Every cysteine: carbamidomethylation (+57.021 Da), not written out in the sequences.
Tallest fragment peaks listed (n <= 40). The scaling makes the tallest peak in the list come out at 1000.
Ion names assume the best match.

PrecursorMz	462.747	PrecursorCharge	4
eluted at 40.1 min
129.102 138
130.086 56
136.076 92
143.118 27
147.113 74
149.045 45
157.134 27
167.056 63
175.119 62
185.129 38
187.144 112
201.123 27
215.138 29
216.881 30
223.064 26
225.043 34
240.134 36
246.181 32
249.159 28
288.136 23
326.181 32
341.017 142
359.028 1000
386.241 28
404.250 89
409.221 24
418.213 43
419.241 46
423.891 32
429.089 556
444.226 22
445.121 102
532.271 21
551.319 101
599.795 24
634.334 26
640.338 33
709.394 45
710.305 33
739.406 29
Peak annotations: [(129.102, "y1-H2O+"), (130.086, "y1-NH3+"), (147.113, "y1+"), (240.134, "b2-H2O+"), (246.181, "y2+"), (386.241, "y4-H2O+"), (404.250, "y4+"), (444.226, "b4-H2O+"), (551.319, "y5+"), (599.795, "b11++")]
Top candidate: KEFGGGHIKDEVFGTVK, probability 0.90
Chemical formula: C84H130N22O25
Intensity explained: 18%
Backbone bonds with an ion: 5 of 16
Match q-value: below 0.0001
Observed mass: 1846.959 Da
Order not shown by the fragments: K1-E11, G14-T15

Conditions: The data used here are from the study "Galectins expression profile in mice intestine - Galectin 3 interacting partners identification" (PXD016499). Taxon: Mus musculus. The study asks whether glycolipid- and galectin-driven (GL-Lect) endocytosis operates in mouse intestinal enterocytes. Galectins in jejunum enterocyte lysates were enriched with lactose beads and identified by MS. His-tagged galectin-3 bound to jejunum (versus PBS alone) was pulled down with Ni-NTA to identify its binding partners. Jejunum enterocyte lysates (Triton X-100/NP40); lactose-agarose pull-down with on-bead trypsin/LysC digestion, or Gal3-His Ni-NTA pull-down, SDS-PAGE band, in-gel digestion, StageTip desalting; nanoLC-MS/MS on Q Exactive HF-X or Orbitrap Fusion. Sample details: strain: C57BL/6; material: jejunum enterocytes. The digest was prepared with trypsin. Ions fragmented via HCD.